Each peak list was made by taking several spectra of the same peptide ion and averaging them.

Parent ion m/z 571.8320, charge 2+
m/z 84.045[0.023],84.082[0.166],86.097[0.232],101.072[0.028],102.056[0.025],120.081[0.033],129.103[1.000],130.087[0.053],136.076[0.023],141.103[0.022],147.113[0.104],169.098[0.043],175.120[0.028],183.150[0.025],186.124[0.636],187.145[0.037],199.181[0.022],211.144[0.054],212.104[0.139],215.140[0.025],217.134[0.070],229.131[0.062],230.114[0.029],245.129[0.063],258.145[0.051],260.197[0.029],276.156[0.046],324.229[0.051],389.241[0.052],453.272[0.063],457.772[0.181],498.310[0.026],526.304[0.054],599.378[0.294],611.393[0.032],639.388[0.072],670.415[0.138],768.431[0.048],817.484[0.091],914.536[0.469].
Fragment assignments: imm(E-H2O) = 84.045; imm(K-NH3) = 84.082; imm(L/I) = 86.097; imm(E) = 102.056; imm(F) = 120.081; y1-H2O = 129.103; y1-NH3 = 130.087; int AP-CO = 141.103; y1 = 147.113; int AP = 169.098; int PL-CO = 183.150; int PL = 211.144; b2-NH3 = 212.104; int PF-CO = 217.134; b2 = 229.131; int PF = 245.129; y2-H2O = 258.145; y2 = 276.156; int PLL = 324.229; y3 = 389.241; int PLLE = 453.272; y8++ = 457.772; int PFAPL = 526.304; y5 = 599.378; int PFAPLL = 639.388; y6 = 670.415; y7 = 817.484; y8 = 914.536
What it could be:
- [+43.0058]-GKPFAPLLEK (prob. 70%)
- GK[+43.0058]PFAPLLEK (prob. 30%)
Taxon: Escherichia coli

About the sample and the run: The analysed material came from Escherichia coli. Fragmented using HCD.